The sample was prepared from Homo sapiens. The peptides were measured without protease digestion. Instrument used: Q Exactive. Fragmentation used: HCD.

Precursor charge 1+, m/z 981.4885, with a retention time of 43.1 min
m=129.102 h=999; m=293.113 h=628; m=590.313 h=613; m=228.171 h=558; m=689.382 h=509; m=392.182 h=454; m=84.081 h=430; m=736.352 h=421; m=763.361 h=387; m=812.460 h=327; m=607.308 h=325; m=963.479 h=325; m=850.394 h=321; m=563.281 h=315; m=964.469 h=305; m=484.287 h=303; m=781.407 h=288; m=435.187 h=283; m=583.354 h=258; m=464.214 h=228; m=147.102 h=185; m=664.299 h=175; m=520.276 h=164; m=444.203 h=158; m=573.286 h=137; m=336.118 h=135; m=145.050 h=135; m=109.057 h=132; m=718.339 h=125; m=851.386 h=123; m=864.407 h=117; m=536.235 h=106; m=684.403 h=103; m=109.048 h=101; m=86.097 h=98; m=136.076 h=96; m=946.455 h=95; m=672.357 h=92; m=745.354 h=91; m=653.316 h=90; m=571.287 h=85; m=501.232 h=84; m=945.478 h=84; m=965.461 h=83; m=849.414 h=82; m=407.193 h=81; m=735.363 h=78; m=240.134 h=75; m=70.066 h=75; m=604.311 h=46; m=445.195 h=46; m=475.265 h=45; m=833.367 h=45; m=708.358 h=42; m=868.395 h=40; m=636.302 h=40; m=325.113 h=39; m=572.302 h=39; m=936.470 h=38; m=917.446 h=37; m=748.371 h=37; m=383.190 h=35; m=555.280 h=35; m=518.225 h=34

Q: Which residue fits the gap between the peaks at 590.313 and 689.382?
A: The gap comes to 99.069. The residue that fits is valine (V), residue mass 99.068.

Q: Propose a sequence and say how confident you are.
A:
- YEVKSENL: 0.99

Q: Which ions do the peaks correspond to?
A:
K-NH3 immonium	84.081
L/I immonium	86.097
Y immonium	136.076
int(VK)	228.171
b2	293.113
b3	392.182
y4-NH3	445.195
b4	520.276
y5-H2O	572.302
y5-NH3	573.286
y5	590.313
b5	607.308
y6-NH3	672.357
y6	689.382
a6	708.358
b6-H2O	718.339
b6	736.352
b7-NH3	833.367
b7	850.394
precursor-H2O	963.479
precursor-NH3	964.469

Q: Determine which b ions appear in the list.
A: b2, b3, b4, b5, b6 and b7.

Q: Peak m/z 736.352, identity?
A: The peak at m/z 736.352 belongs to b6, i.e. the first 6 residues (YEVKSE), charge 1+.

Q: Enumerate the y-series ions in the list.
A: y5 and y6.

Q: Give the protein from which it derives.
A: Replication protein A 70 kDa DNA-binding subunit (RPA1, P27694), residues 446 to 453.